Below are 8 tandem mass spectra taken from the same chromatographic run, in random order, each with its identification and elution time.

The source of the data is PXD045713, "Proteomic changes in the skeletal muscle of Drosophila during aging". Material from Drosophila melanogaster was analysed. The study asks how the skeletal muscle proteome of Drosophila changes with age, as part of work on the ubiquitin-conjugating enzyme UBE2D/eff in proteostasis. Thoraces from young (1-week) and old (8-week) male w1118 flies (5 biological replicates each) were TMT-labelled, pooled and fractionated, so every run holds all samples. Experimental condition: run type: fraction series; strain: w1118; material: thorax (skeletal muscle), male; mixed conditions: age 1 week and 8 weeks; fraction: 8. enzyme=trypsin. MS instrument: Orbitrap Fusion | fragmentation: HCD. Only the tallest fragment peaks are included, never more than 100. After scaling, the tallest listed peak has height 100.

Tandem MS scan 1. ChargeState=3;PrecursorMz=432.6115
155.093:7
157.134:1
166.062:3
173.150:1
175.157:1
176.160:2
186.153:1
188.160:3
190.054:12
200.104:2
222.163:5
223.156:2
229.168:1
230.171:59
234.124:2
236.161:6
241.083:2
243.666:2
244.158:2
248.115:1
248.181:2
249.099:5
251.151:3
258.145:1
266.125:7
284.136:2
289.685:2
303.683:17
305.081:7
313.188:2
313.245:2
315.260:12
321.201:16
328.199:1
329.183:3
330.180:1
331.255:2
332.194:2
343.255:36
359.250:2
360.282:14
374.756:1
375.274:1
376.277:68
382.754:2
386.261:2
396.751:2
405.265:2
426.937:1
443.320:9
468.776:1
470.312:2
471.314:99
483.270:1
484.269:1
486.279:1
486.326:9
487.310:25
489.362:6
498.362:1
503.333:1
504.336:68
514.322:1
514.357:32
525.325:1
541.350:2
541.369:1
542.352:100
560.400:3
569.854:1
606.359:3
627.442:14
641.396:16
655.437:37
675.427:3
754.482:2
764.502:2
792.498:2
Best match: (tmt)-LQALHQK(tmt) (0.99)
Identified fragments: 376.277 is y1, 504.336 is y2, 641.396 is y3, 321.201 is y3^2, 754.482 is y4, 343.255 is b1, 471.314 is b2, 542.352 is b3, 655.437 is b4, 792.498 is b5, 396.751 is b5^2, 359.250 is y1-NH3, 486.326 is y2-H2O, 487.310 is y2-NH3, 244.158 is y2-NH3^2, 468.776 is y6-NH3^2, 525.325 is b3-NH3, 315.260 is a1, 443.320 is a2, 514.357 is a3, 627.442 is a4, 764.502 is a5, 426.937 is precursor-NH3^3, 200.104 is int QA, 223.156 is int LH-CO, 251.151 is int LH, 266.125 is int HQ, 313.188 is int QAL, 230.171 is intact tag
tR = 36.6 min

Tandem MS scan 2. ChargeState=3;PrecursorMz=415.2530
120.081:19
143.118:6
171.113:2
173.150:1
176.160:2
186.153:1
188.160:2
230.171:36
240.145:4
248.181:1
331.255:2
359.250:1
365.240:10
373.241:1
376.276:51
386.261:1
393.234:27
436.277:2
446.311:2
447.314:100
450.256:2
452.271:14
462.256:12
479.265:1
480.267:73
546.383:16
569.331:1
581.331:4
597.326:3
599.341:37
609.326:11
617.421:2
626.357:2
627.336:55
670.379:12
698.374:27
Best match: (tmt)-YSFAVAK(tmt) (0.99)
Identified fragments: 376.276 is y1, 447.314 is y2, 546.383 is y3, 617.421 is y4, 393.234 is b1, 480.267 is b2, 627.336 is b3, 698.374 is b4, 359.250 is y1-NH3, 462.256 is b2-H2O, 609.326 is b3-H2O, 365.240 is a1, 452.271 is a2, 599.341 is a3, 670.379 is a4, 143.118 is int AV-CO, 171.113 is int AV, 120.081 is imm. F, 230.171 is intact tag
tR = 59.4 min

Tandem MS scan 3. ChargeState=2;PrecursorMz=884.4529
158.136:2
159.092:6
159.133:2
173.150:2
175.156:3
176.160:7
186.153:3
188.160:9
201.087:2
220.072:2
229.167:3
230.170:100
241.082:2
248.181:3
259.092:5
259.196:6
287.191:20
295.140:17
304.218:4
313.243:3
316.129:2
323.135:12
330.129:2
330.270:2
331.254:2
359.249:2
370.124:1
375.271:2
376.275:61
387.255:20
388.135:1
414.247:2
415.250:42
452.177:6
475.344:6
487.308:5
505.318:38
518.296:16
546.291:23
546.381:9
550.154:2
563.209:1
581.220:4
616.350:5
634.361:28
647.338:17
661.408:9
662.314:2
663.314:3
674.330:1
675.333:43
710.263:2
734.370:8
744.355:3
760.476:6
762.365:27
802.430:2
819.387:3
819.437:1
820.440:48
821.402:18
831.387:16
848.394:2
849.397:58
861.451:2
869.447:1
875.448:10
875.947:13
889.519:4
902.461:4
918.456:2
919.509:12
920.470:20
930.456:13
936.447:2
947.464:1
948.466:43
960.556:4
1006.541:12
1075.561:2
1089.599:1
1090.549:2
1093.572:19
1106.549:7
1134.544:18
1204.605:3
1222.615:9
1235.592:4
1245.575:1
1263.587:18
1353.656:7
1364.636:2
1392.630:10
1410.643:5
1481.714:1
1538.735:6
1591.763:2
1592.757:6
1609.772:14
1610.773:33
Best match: (tmt)-GQMESSVWEEK(tmt) (0.99)
Identified fragments: 376.275 is y1, 505.318 is y2, 634.361 is y3, 820.440 is y4, 919.509 is y5, 1006.541 is y6, 1093.572 is y7, 1222.615 is y8, 1353.656 is y9, 1481.714 is y10, 287.191 is b1, 415.250 is b2, 546.291 is b3, 675.333 is b4, 762.365 is b5, 849.397 is b6, 948.466 is b7, 1134.544 is b8, 1263.587 is b9, 1392.630 is b10, 359.249 is y1-NH3, 487.308 is y2-H2O, 616.350 is y3-H2O, 802.430 is y4-H2O, 1075.561 is y7-H2O, 1204.605 is y8-H2O, 744.355 is b5-H2O, 831.387 is b6-H2O, 930.456 is b7-H2O, 1245.575 is b9-H2O, 259.196 is a1, 387.255 is a2, 518.296 is a3, 647.338 is a4, 734.370 is a5, 821.402 is a6, 920.470 is a7, 1106.549 is a8, 1235.592 is a9, 1364.636 is a10, 875.448 is precursor-H2O^2, 875.947 is precursor-NH3^2, 241.082 is int EE-H2O, 259.092 is int EE, 316.129 is int WE, 159.092 is imm. W, 230.170 is intact tag
tR = 55.6 min

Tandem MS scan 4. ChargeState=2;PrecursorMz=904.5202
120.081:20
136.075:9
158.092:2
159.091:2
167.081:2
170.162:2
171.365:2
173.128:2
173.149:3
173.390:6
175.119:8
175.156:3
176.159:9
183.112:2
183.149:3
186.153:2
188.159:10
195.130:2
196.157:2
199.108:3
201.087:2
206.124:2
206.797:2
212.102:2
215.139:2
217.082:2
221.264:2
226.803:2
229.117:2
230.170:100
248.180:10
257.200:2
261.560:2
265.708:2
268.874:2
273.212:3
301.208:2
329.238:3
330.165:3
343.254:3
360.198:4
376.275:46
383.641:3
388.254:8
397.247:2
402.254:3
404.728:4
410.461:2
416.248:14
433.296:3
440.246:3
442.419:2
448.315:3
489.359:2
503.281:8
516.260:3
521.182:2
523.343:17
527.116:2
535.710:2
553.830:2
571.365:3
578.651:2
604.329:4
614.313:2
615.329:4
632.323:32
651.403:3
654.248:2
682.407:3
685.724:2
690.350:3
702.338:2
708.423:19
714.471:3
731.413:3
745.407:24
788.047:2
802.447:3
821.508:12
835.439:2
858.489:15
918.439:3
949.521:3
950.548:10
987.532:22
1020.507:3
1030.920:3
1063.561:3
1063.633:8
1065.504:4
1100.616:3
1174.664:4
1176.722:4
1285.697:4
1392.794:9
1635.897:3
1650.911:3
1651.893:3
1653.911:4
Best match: (tmt)-WSELLELGQFK(tmt) (0.99)
Identified fragments: 376.275 is y1, 523.343 is y2, 651.403 is y3, 708.423 is y4, 821.508 is y5, 950.548 is y6, 1063.633 is y7, 1176.722 is y8, 1392.794 is y10, 416.248 is b1, 503.281 is b2, 632.323 is b3, 745.407 is b4, 858.489 is b5, 987.532 is b6, 1100.616 is b7, 1285.697 is b9, 614.313 is b3-H2O, 388.254 is a1, 604.329 is a3, 217.082 is int SE, 330.165 is int SEL, 120.081 is imm. F, 159.091 is imm. W, 230.170 is intact tag
tR = 135.5 min

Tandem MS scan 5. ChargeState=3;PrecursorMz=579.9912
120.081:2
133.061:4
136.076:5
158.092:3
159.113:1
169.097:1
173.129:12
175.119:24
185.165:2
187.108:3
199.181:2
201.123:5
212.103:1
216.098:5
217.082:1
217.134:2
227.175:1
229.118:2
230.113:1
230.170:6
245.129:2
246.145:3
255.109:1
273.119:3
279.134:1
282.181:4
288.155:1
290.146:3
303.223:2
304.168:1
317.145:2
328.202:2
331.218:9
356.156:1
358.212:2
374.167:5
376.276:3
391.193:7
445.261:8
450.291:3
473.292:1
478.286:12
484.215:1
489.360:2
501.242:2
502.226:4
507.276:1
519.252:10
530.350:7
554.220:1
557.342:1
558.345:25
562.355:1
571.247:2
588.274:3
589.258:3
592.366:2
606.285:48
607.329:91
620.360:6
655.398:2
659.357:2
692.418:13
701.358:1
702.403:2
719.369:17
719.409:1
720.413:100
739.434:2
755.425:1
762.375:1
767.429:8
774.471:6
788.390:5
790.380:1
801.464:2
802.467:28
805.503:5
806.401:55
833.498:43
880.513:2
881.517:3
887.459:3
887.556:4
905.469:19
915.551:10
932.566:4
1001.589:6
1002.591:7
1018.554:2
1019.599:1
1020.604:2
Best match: (tmt)-TFELLVSLSQTDR (0.99)
Identified fragments: 175.119 is y1, 290.146 is y2, 391.193 is y3, 519.252 is y4, 606.285 is y5, 719.369 is y6, 806.401 is y7, 905.469 is y8, 1018.554 is y9, 331.218 is b1, 478.286 is b2, 607.329 is b3, 720.413 is b4, 833.498 is b5, 932.566 is b6, 1019.599 is b7, 158.092 is y1-NH3, 273.119 is y2-NH3, 374.167 is y3-NH3, 501.242 is y4-H2O, 502.226 is y4-NH3, 588.274 is y5-H2O, 589.258 is y5-NH3, 701.358 is y6-H2O, 788.390 is y7-H2O, 887.459 is y8-H2O, 702.403 is b4-H2O, 1001.589 is b7-H2O, 303.223 is a1, 450.291 is a2, 692.418 is a4, 805.503 is a5, 159.113 is int VS-CO, 169.097 is int VS-H2O, 173.129 is int SL-CO, 187.108 is int VS, 199.181 is int LL-CO, 201.123 is int SL, 212.103 is int QT-H2O, 216.098 is int SQ, 217.082 is int TD, 227.175 is int LL, 230.113 is int QT, 288.155 is int SLS, 317.145 is int SQT, 120.081 is imm. F, 230.170 is intact tag, 1002.591 is b7-H2O iso1
tR = 116.1 min

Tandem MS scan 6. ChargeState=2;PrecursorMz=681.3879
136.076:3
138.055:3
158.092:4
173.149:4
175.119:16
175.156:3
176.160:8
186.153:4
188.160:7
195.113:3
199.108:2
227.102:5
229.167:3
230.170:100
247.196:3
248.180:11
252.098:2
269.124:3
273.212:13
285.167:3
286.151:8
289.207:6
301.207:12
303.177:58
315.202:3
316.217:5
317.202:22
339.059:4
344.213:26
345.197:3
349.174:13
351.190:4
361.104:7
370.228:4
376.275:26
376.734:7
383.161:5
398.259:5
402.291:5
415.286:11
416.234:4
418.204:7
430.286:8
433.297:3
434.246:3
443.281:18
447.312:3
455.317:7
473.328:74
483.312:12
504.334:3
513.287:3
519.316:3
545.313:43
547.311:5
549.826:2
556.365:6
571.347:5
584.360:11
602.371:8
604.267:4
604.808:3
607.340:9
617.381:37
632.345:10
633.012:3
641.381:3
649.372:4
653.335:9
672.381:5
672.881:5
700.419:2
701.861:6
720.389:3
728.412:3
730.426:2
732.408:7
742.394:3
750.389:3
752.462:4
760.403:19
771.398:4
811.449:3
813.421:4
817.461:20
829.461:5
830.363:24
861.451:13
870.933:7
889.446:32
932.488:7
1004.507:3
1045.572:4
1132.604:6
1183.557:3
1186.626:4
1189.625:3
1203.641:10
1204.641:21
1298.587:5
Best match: (tmt)-SLDSQEPK(tmt) (0.99)
Identified fragments: 376.275 is y1, 473.328 is y2, 602.371 is y3, 730.426 is y4, 817.461 is y5, 932.488 is y6, 1045.572 is y7, 317.202 is b1, 430.286 is b2, 545.313 is b3, 632.345 is b4, 760.403 is b5, 889.446 is b6, 455.317 is y2-H2O, 584.360 is y3-H2O, 742.394 is b5-H2O, 289.207 is a1, 402.291 is a2, 732.408 is a5, 861.451 is a6, 672.381 is precursor-H2O^2, 230.170 is intact tag, 672.881 is precursor-H2O^2 iso1
tR = 33.0 min

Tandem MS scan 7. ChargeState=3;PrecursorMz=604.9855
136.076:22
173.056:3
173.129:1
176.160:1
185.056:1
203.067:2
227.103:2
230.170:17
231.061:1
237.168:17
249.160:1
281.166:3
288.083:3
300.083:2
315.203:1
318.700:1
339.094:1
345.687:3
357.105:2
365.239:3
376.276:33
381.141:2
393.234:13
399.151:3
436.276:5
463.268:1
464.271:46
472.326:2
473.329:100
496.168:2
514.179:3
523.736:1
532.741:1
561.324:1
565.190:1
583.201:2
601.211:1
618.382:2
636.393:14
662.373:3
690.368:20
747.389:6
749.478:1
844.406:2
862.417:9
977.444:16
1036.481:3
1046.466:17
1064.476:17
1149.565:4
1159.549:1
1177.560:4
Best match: (tmt)-YAPEGDDSLYPK(tmt) (0.99)
Identified fragments: 376.276 is y1, 473.329 is y2, 237.168 is y2^2, 636.393 is y3, 318.700 is y3^2, 749.478 is y4, 393.234 is b1, 464.271 is b2, 561.324 is b3, 690.368 is b4, 747.389 is b5, 862.417 is b6, 977.444 is b7, 1064.476 is b8, 1177.560 is b9, 618.382 is y3-H2O, 844.406 is b6-H2O, 1046.466 is b8-H2O, 1159.549 is b9-H2O, 365.239 is a1, 436.276 is a2, 662.373 is a4, 1036.481 is a8, 1149.565 is a9, 173.056 is int GD, 185.056 is int DS-H2O, 203.067 is int DS, 227.103 is int PE, 231.061 is int DD, 288.083 is int GDD, 399.151 is int PEGD, 514.179 is int PEGDD, 601.211 is int PEGDDS, 136.076 is imm. Y, 230.170 is intact tag
tR = 57.2 min

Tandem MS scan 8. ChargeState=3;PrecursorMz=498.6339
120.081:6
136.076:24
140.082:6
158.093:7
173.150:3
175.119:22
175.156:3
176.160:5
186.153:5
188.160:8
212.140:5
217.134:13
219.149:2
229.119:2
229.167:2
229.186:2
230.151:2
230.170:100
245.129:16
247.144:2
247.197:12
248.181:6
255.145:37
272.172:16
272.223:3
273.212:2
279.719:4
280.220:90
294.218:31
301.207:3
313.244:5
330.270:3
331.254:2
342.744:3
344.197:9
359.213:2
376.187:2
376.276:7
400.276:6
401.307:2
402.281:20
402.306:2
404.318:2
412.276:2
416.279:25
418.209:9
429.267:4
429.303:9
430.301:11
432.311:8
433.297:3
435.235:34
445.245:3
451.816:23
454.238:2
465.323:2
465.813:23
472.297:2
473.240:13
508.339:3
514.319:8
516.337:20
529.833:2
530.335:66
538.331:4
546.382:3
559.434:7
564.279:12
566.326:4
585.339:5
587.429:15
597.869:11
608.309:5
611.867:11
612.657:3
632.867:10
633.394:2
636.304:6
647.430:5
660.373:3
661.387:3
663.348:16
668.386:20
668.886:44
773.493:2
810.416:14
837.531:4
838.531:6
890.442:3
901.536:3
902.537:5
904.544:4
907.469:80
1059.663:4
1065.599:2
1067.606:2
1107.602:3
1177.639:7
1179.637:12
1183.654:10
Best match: (tmt)-K(tmt)PFVEYPR (0.99)
Identified fragments: 175.119 is y1, 272.172 is y2, 435.235 is y3, 564.279 is y4, 663.348 is y5, 810.416 is y6, 907.469 is y7, 454.238 is y7^2, 587.429 is b1, 294.218 is b1^2, 342.744 is b2^2, 416.279 is b3^2, 465.813 is b4^2, 1059.663 is b5, 530.335 is b5^2, 611.867 is b6^2, 158.093 is y1-NH3, 255.145 is y2-NH3, 418.209 is y3-NH3, 890.442 is y7-NH3, 559.434 is a1, 217.134 is int PF-CO, 219.149 is int FV-CO, 229.119 is int VE, 245.129 is int PF, 247.144 is int FV, 344.197 is int PFV, 376.187 is int FVE, 473.240 is int PFVE, 636.304 is int PFVEY, 120.081 is imm. F, 136.076 is imm. Y, 230.170 is intact tag
tR = 48.4 min